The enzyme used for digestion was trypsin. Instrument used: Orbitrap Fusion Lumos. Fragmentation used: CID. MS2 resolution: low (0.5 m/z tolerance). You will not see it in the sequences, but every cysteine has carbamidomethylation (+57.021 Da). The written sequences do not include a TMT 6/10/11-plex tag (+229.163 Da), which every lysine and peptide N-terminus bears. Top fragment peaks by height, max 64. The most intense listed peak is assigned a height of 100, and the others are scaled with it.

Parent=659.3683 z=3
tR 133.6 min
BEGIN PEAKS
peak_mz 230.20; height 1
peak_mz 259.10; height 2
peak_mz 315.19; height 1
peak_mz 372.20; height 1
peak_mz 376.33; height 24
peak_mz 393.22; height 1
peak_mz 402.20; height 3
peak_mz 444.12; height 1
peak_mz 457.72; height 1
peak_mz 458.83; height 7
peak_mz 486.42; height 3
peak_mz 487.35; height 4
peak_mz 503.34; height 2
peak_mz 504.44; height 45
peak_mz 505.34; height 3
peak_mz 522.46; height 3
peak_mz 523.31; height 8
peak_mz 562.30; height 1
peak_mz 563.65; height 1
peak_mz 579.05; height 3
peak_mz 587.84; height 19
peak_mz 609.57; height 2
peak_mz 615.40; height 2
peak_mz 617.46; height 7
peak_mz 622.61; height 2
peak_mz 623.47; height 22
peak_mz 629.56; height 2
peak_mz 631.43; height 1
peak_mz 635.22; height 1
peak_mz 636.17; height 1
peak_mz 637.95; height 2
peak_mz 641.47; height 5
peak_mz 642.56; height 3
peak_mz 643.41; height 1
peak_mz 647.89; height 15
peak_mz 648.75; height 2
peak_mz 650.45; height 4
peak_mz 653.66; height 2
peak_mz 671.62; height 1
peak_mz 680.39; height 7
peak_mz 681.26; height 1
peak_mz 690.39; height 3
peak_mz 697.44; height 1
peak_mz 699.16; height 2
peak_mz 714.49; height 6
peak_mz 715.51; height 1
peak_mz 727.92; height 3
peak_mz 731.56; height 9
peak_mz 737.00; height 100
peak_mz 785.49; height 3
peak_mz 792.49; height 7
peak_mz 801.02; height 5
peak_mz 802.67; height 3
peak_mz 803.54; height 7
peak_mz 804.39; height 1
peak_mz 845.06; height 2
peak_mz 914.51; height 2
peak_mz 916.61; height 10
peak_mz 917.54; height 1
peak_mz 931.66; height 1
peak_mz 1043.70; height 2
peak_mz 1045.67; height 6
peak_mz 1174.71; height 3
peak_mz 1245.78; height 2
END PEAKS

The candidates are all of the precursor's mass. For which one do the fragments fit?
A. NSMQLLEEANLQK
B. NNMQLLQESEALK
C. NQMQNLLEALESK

A: NSMQLLEEANLQK.

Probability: 99%
Fragment annotation:
| m/z | ion |
|---|---|
| 376.33 | y1 |
| 458.83 | b6++ |
| 486.42 | y2-H2O |
| 487.35 | y2-NH3 |
| 504.44 | y2 |
| 505.34 | y2 isotope |
| 523.31 | b7++ |
| 617.46 | y3 |
| 623.47 | b9++ |
| 680.39 | b10++ |
| 690.39 | b4 |
| 699.16 | y10-H2O++ |
| 714.49 | y4-NH3 |
| 715.51 | y4-NH3 isotope |
| 731.56 | y4 |
| 737.00 | b11++ |
| 801.02 | b12++ |
| 802.67 | y5 |
| 803.54 | b5 |
| 804.39 | b5 isotope |
| 916.61 | b6 |
| 917.54 | b6 isotope |
| 931.66 | y6 |
| 1045.67 | b7 |
| 1174.71 | b8 |
| 1245.78 | b9 |